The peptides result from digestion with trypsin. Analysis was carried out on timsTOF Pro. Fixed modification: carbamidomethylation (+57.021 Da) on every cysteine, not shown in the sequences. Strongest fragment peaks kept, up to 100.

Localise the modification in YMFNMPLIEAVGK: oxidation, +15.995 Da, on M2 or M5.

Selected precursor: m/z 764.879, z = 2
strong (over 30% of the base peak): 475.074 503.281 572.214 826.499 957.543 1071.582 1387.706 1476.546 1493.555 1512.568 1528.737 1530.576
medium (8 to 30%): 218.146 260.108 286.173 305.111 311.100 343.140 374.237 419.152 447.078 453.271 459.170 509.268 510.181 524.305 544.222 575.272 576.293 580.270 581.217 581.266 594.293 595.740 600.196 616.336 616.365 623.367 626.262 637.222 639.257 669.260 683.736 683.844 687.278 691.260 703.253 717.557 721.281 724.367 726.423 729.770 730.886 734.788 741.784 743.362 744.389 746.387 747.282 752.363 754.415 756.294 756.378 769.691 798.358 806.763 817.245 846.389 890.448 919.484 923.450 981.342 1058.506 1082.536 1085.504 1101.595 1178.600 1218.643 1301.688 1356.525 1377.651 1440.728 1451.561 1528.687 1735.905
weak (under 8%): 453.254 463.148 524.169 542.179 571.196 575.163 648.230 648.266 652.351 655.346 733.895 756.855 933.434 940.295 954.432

The site is M2, and the peptide is written YM(+15.99)FNMPLIEAVGK. The assignment to M2 agrees with b4 at 572.214, y9 at 957.543 and y10 at 1071.582, while the assignment to M5 does not.

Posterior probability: 99%
Identified fragments: y3-NH3 at 286.173; b2 at 311.100; y4 at 374.237; y5 at 503.281; a4 at 544.222; b4 at 572.214; y6 at 616.365; b5-CH4SO at 639.257; b5 at 703.253; y8 at 826.499; y9 at 957.543; y10 at 1071.582; y11 at 1218.643; y12-CH4SO at 1301.688; parent at 1528.737